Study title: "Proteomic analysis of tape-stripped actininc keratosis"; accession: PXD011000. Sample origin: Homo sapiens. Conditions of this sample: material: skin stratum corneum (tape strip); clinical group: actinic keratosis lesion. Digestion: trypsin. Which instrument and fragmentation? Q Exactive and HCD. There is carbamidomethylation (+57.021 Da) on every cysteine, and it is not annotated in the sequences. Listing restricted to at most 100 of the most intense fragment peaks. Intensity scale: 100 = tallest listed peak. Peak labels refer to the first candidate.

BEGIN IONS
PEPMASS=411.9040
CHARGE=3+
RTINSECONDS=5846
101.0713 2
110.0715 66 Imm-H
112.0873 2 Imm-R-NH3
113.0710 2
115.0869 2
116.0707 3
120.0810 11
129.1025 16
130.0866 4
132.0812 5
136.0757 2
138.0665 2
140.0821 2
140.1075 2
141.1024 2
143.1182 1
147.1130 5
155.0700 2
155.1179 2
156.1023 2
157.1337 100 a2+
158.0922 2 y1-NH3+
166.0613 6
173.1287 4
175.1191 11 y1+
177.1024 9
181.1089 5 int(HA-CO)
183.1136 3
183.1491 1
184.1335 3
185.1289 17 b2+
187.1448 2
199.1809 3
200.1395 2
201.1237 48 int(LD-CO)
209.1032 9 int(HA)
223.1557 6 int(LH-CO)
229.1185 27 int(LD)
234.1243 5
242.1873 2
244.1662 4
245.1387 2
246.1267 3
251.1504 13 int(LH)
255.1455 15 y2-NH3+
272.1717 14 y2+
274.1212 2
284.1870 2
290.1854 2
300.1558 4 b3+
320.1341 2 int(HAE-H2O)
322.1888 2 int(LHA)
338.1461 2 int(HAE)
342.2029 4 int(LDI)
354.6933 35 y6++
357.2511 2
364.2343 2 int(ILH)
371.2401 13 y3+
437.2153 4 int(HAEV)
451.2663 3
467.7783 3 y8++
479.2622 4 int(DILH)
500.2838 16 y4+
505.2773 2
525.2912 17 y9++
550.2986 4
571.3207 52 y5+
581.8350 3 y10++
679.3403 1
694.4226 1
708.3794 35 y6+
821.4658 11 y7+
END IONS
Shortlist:
#1 ALDILHAEVPR [99%]
PTMs: none
Elemental formula: C55H92N16O16
Precursor error: +2.0 ppm
Matched intensity: 80%
Backbone bonds with an ion: 10 of 10
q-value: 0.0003
Organism: Homo sapiens
Neutral mass: 1232.690 Da